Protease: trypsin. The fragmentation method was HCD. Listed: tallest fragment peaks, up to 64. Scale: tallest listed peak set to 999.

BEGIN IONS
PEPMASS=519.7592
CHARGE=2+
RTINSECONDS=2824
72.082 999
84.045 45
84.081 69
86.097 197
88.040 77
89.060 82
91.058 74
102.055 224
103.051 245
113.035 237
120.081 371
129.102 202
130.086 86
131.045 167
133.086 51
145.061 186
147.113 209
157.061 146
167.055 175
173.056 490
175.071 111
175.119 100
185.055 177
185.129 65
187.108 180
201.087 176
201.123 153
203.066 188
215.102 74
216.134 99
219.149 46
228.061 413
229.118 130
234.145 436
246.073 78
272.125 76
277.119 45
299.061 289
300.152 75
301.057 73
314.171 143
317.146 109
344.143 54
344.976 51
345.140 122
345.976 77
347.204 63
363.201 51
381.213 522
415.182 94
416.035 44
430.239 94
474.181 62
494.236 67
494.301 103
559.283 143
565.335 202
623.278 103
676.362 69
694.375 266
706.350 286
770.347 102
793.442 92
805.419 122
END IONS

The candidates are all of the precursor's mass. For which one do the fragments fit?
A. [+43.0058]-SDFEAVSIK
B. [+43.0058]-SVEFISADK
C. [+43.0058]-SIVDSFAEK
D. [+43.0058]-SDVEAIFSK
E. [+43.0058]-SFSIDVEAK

The peptide is [+43.0058]-SDVEAIFSK (D). Matched b and y ion counts: 4 for A, 3 for B, 2 for C, 11 for D and 3 for E.

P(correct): 0.99
Labelled peaks: 147.113 = y1 | 234.145 = y2 | 381.213 = y3 | 494.301 = y4 | 565.335 = y5 | 694.375 = y6 | 793.442 = y7 | 131.045 = b1 | 246.073 = b2 | 345.140 = b3 | 474.181 = b4 | 129.102 = y1-H2O | 130.086 = y1-NH3 | 216.134 = y2-H2O | 363.201 = y3-H2O | 676.362 = y6-H2O | 228.061 = b2-H2O | 103.051 = a1 | 317.146 = a3 | 185.129 = int(AI) | 187.108 = int(DV-CO) | 201.087 = int(EA) | 201.123 = int(VE-CO) | 215.102 = int(DV) | 229.118 = int(VE) | 300.152 = int(VEA) | 314.171 = int(EAI) | 344.143 = int(DVE) | 415.182 = int(DVEA) | 72.082 = imm. V | 84.045 = imm. E-H2O | 84.081 = imm. K-NH3 | 86.097 = imm. L/I | 88.040 = imm. D | 102.055 = imm. E | 120.081 = imm. F